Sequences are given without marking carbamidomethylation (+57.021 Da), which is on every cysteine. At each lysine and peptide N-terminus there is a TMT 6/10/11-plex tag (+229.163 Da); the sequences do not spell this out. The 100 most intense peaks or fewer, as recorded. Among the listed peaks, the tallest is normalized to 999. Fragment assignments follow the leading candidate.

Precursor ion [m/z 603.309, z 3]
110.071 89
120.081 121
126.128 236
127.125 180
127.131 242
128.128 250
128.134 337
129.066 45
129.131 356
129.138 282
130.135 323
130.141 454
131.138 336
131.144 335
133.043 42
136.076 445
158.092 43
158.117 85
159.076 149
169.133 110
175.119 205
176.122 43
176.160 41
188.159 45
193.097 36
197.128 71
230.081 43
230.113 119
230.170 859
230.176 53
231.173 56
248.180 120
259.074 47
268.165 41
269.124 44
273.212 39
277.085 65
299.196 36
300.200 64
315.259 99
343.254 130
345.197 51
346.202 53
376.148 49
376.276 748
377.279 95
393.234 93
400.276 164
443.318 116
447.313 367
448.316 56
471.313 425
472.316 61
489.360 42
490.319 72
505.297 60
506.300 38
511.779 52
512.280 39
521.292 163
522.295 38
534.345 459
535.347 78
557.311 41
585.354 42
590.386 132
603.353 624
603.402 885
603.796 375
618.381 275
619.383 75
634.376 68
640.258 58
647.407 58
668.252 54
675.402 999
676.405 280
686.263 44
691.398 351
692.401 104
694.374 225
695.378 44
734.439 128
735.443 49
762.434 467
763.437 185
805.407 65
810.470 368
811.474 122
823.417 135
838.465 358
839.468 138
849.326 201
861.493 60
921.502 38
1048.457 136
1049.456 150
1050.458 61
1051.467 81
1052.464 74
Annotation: 376.28 y1 +K, 447.31 y2 +A, 534.35 y3 +S, 694.37 y4 +C, 823.42 y5 +E, 343.25 b1 +I, 400.28 b2 +G, 471.31 b3 +A, 618.38 b4 +F, 675.40 b5 +G, 838.47 b6 +Y, 805.41 y5-H2O, 921.50 b7-CH4SO, 315.26 a1, 443.32 a3, 590.39 a4, 647.41 a5, 810.47 a6, 129.07 internal GA, 159.08 internal SA, 259.07 internal M(+15.99)E-H2O, 277.09 internal M(+15.99)E, 120.08 imm(F), 133.04 imm(C(cam)), 136.08 imm(Y), 230.17 whole tag, 126.13 tag reporter, 127.13 tag reporter, 127.13 tag reporter, 128.13 tag reporter, 128.13 tag reporter, 129.13 tag reporter, 129.14 tag reporter, 130.14 tag reporter, 130.14 tag reporter, 131.14 tag reporter, 131.14 tag reporter, 231.17 whole tag M+1, 377.28 y1 M+1, 448.32 y2 M+1, 472.32 b3 M+1, 535.35 y3 M+1, 619.38 b4 M+1, 676.41 b5 M+1, 695.38 y4 M+1, 811.47 a6 M+1, 839.47 b6 M+1
Best candidate: IGAFGYM(+15.99)ECSAK
Probability correct: 0.99
PTMs: oxidation on M7
Formula: C74[13C]8H128N16[15N]2O23S2
Calculated monoisotopic mass: 1806.9050 Da
Matched intensity: 64%
Cleavages seen: 11 of 11
Protein match: Ras homolog family member A (RHOA, A0A8D1Q376)
Taxon: Sus scrofa
Observed mass: 1806.905 Da

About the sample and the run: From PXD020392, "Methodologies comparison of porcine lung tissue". Source species: Sus scrofa domesticus. Sample conditions: material: lung tissue; tmt mix: control and hydrogen sulfide inhalation lung samples; fraction: fraction 4. Digestion of the proteins employed trypsin. MS/MS on Orbitrap Fusion Lumos, fragmentation by HCD.